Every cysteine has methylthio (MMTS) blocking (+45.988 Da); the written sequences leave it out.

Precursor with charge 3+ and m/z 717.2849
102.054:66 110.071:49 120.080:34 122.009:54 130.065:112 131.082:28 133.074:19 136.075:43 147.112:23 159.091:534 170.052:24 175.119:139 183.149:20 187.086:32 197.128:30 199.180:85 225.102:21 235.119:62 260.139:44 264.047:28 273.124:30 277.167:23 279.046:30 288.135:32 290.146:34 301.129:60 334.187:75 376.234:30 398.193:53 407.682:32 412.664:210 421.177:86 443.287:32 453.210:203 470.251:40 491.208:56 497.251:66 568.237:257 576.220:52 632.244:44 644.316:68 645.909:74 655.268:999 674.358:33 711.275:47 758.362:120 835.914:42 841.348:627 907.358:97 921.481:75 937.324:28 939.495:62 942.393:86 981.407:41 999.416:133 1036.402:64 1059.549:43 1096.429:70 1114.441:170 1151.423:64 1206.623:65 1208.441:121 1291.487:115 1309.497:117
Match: VPHYFNCEDGTWSDYDR
Confidence: 0.99
Mods: only the fixed ones | Calculated mass: 2148.8306 Da | Bond coverage: 15 of 16 | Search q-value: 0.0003 | From protein: Sushi domain-containing protein (HPBE_LOCUS7929, A0A183FL41) | Location: 131-147
Assigned peaks: y1+ at 175.119 | y2+ at 290.146 | y3+ at 453.210 | y4+ at 568.237 | y5+ at 655.268 | y6+ at 841.348 | y6++ at 421.177 | y7+ at 942.393 | y8+ at 999.416 | y9+ at 1114.441 | b2+ at 197.128 | b3+ at 334.187 | b4+ at 497.251 | b5+ at 644.316 | b6+ at 758.362 | b7+ at 907.358 | b8+ at 1036.402 | b9+ at 1151.423 | b9++ at 576.220 | b10+ at 1208.441 | b11+ at 1309.497 | y6-NH3++ at 412.664 | y8-H2O+ at 981.407 | y8-H2O++ at 491.208 | y9-H2O+ at 1096.429 | b11-H2O+ at 1291.487 | parent-H2O+++ at 711.275 | int PH at 235.119 | int TW-CO at 260.139 | int NC at 264.047 | int CE at 279.046 | int TW at 288.135 | int HY at 301.129 | E immonium at 102.054 | H immonium at 110.071 | F immonium at 120.080 | Y immonium at 136.075 | W immonium at 159.091

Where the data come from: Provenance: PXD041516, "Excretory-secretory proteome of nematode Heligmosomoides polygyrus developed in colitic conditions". The specimen is from Heligmosomoides polygyrus bakeri. Sample conditions: material: excretory-secretory products; time: L4 stage (6 days post infection). Proteins were digested with trypsin. Instrument of acquisition: LTQ Orbitrap Elite.